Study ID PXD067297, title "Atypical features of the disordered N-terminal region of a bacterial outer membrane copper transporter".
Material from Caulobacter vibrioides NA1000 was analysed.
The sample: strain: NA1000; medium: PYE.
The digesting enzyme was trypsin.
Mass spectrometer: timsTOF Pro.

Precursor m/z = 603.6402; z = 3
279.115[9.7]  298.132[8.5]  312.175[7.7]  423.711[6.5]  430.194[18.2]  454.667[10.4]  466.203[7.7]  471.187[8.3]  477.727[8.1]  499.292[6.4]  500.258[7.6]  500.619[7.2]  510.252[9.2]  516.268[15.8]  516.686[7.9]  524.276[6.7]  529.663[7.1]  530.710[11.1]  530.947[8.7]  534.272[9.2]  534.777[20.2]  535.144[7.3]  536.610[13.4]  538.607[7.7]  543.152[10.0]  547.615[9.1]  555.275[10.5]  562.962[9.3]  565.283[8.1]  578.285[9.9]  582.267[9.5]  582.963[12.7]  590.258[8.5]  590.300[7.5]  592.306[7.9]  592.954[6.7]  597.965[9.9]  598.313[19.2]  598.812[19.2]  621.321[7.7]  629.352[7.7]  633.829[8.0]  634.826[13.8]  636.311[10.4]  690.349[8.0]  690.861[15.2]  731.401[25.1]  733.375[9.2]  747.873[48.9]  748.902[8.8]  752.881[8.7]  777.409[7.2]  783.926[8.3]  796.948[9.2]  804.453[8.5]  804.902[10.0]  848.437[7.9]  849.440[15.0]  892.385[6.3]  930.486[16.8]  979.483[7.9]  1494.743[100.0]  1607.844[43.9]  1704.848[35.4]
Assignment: NSIDLAQHAETLGFHR
Match probability: 99%
Alternative assignments: none found
Chemical formula: C78H121N25O25
Calculated monoisotopic mass: 1807.8965 Da
Error: +1.2 ppm
Bonds covered: 10 of 15
Organism: Caulobacter vibrioides
Peak labels:
m/z 312.175: y2
m/z 430.194: b4
m/z 466.203: QHAE internal
m/z 516.268: y4
m/z 534.272: y9²⁺
m/z 582.267: b11-NH3²⁺
m/z 597.965: parent-NH3³⁺
m/z 598.313: y10²⁺
m/z 598.812: y10²⁺ isotope
m/z 629.352: y5
m/z 633.829: y11²⁺
m/z 690.349: y12²⁺
m/z 747.873: y13²⁺
m/z 930.486: y8
m/z 1494.743: y13
m/z 1607.844: y14